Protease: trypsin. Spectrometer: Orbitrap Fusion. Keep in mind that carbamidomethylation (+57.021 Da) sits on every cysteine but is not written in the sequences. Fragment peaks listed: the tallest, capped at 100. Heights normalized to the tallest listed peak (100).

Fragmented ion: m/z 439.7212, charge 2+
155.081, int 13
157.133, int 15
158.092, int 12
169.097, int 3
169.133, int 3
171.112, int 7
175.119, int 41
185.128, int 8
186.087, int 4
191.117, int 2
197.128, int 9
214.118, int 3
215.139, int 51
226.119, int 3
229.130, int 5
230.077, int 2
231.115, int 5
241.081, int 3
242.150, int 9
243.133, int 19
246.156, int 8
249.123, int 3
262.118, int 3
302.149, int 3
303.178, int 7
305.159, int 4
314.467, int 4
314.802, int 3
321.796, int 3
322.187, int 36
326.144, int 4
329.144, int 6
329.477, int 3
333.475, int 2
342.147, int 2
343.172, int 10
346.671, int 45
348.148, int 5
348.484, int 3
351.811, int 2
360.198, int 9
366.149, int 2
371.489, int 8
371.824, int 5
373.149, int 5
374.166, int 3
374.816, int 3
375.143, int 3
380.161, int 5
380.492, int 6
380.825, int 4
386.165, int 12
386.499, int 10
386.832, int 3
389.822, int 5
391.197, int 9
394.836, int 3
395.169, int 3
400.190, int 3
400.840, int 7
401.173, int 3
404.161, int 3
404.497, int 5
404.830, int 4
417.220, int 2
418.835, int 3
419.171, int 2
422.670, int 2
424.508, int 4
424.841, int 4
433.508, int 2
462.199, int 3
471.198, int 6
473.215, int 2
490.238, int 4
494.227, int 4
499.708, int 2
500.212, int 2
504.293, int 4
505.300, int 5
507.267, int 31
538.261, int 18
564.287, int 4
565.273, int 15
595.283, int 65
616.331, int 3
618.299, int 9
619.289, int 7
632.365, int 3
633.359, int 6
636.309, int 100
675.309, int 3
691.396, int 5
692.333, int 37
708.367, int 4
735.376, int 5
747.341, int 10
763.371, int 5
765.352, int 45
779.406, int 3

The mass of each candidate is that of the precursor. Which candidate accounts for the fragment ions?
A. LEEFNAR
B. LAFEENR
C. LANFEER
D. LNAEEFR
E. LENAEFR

Which one? A, LEEFNAR. Matched fragment ions of the b and y series: 7 for A, 3 for B, 3 for C, 3 for D and 5 for E.

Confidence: 0.99
Fragment assignments: 158.092: y1-NH3; 175.119: y1; 215.139: a2; 229.130: y2-NH3; 243.133: b2; 246.156: y2; 343.172: y3-NH3; 360.198: y3; 462.199: EFNA internal; 490.238: y4-NH3; 507.267: y4; 618.299: y5-H2O; 636.309: y5; 747.341: y6-H2O; 765.352: y6
Likely co-fragmented peptide: IAPGFSER, charge 2, m/z 438.73; its peaks: 185.128: b2; 538.261: y4; 595.283: y5; 692.333: y6; 763.371: y7